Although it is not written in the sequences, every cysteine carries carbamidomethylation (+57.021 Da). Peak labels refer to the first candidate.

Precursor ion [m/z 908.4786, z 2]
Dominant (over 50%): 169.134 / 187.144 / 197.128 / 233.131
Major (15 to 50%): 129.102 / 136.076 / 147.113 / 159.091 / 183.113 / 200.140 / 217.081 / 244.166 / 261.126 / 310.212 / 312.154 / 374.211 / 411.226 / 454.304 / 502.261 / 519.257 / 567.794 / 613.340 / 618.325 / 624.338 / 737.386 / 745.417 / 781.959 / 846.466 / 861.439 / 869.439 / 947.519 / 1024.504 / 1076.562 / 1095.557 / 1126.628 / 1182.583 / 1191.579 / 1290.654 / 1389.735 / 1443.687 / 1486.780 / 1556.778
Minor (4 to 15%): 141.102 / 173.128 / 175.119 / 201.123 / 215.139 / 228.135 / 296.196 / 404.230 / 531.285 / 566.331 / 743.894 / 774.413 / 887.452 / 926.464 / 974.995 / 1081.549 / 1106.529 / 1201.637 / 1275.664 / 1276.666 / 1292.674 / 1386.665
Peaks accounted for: 175.12 (y1 +R); 531.29 (y4 +LNE); 745.42 (y6 +TL); 846.47 (y7 +T); 947.52 (y8 +T); 1076.56 (y9 +E); 1191.58 (y10 +D); 1290.65 (y11 +V); 1389.74 (y12 +V); 1486.78 (y13 +P); 743.89 (y13++); 217.08 (b2 +SE); 869.44 (b8); 312.15 (b3-H2O); 296.20 (int(PVV)); 310.21 (int(LPV)); 411.23 (int(PVVD))
Hits:
  SELPVVDETTTLLNER [0.90]
Modified residues: none; Chemical formula: C77H130N20O30; Calculated mass: 1814.9262 Da; Source protein: Metal transporter CNNM4 (CNNM4, Q6P4Q7); Residues: 747-762; Neutral mass: 1814.943 Da

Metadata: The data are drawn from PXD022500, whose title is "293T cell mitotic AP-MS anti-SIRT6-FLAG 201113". Species: Homo sapiens. The sample: strain: HEK293T; material: cells; treatment: paclitaxel (mitotic arrest); time: mitosis; medium: DMEM with 10% fetal bovine serum; extract: anti-FLAG immunoprecipitation, in-gel digest. Enzymatic digestion was performed using trypsin. MS2 spectra: HCD, acquired on Q Exactive HF.